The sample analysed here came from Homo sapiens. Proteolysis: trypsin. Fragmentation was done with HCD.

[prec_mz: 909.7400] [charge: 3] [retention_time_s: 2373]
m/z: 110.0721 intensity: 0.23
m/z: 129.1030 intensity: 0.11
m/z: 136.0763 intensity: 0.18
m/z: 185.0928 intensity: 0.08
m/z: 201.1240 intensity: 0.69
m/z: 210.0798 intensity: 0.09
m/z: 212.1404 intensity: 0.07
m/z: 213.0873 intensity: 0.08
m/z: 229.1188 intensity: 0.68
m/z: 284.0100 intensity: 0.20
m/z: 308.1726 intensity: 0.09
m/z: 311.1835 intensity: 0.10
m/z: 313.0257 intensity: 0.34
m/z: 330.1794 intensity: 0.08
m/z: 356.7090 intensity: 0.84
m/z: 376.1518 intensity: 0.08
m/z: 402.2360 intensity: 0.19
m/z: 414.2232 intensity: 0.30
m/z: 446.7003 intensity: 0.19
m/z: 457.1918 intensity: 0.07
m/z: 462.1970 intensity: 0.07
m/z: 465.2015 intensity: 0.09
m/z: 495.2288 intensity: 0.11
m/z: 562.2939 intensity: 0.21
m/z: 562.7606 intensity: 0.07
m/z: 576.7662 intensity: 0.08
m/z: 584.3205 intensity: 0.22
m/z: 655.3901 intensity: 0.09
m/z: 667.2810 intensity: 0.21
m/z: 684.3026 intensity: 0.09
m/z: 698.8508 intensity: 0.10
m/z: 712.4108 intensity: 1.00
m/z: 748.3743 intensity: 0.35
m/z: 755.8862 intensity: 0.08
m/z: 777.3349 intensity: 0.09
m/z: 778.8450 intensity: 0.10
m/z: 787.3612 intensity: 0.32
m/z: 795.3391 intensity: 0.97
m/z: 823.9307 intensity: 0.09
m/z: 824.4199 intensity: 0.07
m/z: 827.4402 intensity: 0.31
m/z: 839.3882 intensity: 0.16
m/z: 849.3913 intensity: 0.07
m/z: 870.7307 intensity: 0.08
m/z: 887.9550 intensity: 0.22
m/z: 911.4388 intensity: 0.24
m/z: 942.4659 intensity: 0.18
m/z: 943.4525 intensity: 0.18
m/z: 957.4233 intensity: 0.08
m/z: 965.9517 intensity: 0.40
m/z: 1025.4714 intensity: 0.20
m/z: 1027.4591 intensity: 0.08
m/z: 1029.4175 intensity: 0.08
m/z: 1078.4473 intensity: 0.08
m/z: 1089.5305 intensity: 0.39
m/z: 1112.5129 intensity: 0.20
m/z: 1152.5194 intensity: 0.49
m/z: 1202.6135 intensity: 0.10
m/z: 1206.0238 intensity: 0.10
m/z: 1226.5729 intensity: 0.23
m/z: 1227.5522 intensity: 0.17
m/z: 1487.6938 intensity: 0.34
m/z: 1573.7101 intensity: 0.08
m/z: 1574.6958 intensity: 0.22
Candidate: VETSC[Carbamidomethyl]SQC[Carbamidomethyl]GAHLGHIFDDGPRPTGK selected as M+1
How sure: tentative
Also possible: VETSC[Carbamidomethyl]SQ[Deamidated]C[Carbamidomethyl]GAHLGHIFDDGPRPTGK - speculative
Precursor neutral mass: 2726.198 Da (M+1 peak)
Ion assignments (best match):
- y4, 402.2360
- y6, 655.3901
- y7, 712.4108
- y7^2, 356.7090
- y8, 827.4402
- y8^2, 414.2232
- y9, 942.4659
- y10, 1089.5305
- y11, 1202.6135
- y13^2, 698.8508
- y15^2, 823.9307
- y17^2, 887.9550
- b2, 229.1188
- y1-H2O, 129.1030
- a2, 201.1240
- int. HLG, 308.1726
- int. GPR, 311.1835
- H immonium, 110.0721